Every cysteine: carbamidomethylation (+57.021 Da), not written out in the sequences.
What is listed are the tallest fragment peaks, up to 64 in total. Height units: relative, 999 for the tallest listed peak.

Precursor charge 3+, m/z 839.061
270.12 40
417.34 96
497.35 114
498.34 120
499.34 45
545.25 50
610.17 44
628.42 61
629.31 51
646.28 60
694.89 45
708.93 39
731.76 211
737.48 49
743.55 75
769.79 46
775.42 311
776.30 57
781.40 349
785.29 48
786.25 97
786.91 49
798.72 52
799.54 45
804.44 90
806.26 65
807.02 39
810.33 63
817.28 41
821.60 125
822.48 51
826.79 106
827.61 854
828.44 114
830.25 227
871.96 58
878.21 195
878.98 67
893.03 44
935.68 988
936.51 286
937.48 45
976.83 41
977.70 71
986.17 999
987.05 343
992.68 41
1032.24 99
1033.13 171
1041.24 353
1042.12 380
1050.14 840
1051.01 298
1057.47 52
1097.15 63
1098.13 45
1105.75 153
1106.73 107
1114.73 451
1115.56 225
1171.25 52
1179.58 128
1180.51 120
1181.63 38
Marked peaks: y14²⁺ at 827.61 | y15²⁺ +T at 878.21 | y16²⁺ +N[+0.9840] at 935.68 | y17²⁺ +T at 986.17 | y18²⁺ +Q at 1050.14 | y19²⁺ +E at 1114.73 | y20²⁺ +L at 1171.25 | y20³⁺ at 781.40 | b4 at 417.34 | b5 +Q at 545.25 | b6 +T at 646.28 | y19-H2O²⁺ at 1105.75 | b3-H2O at 270.12 | b11-H2O at 1057.47 | b14-H2O²⁺ at 731.76
Putative IDs:
1. SSLEQTN[+0.9840]TGGVYEICCTEKPLK [0.75]

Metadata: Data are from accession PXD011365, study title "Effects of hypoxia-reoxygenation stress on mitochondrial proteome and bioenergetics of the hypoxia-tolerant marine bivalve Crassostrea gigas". The biological material was derived from Magallana gigas. Conditions of this sample: material: gill mitochondria; extract: phosphoprotein-enriched mitochondrial proteins. For digestion, trypsin was used. Fragment tolerance: 0.5 m/z.